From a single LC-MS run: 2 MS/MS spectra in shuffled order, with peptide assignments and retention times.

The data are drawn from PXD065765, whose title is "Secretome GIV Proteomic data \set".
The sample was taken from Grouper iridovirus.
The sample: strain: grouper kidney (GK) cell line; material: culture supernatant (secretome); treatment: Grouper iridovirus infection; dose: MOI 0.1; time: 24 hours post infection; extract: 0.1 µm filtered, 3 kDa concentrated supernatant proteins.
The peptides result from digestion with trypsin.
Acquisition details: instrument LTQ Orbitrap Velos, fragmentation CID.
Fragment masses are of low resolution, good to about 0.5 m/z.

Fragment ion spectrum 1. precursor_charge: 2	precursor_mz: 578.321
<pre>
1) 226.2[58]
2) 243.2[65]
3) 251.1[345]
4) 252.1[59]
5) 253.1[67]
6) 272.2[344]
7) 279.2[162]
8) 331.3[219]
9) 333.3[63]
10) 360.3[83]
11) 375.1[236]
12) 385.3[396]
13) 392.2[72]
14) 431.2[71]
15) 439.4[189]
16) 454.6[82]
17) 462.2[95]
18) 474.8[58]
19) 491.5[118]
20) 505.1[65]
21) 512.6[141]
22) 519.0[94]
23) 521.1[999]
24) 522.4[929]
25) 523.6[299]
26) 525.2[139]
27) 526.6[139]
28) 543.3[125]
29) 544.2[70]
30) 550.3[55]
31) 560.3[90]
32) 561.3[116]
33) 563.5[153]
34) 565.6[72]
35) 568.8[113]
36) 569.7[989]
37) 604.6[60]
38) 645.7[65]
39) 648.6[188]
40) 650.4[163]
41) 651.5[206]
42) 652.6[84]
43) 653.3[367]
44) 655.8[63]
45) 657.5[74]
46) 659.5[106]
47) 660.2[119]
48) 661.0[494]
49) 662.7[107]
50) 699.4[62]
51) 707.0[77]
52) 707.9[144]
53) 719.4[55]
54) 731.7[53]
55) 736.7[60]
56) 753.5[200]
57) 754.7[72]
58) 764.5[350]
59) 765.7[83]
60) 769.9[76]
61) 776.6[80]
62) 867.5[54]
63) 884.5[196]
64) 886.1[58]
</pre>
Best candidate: DYINKHLPR, probability 0.99
Peak labels:
a2+: 251.1
y2+: 272.2
b2+: 279.2
y3+: 385.3
b3+: 392.2
y7++: 439.4
y8++: 521.1
y4+: 522.4
y4+ M+1: 523.6
parent-H2O++: 569.7
y5+: 650.4
b6-H2O+: 753.5
b6-H2O+ M+1: 754.7
y6+: 764.5
y6+ M+1: 765.7
b7-NH3+: 867.5
b7+: 884.5
Retention time: 84.5 min

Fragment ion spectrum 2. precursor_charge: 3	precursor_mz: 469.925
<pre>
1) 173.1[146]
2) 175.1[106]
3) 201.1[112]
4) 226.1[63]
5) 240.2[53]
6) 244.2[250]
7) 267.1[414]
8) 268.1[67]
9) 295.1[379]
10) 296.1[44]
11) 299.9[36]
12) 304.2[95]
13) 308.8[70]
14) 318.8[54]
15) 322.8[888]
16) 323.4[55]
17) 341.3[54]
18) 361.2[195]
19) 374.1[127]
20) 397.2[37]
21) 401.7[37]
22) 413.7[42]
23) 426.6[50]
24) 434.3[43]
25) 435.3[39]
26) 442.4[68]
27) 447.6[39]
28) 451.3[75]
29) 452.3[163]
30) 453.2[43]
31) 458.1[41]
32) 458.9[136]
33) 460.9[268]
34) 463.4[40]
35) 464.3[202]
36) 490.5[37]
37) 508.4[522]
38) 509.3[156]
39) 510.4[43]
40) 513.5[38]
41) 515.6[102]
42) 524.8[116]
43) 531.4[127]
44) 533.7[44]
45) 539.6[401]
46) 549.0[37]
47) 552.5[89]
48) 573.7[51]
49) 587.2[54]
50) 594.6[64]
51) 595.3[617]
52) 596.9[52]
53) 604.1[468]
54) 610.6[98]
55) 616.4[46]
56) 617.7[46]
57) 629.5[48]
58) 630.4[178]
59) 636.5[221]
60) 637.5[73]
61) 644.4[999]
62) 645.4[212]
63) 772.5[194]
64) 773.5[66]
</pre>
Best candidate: LRCASIQKFGER, probability 0.99
Peak labels:
y1+: 175.1
y2+: 304.2
b6++: 322.8
y3+: 361.2
parent-H2O+++: 464.3
y4+: 508.4
y4+ M+1: 509.3
b9-H2O++: 515.6
b5+: 531.4
y5+: 636.5
y5+ M+1: 637.5
b6+: 644.4
b6+ M+1: 645.4
b7+: 772.5
b7+ M+1: 773.5
Retention time: 38.1 min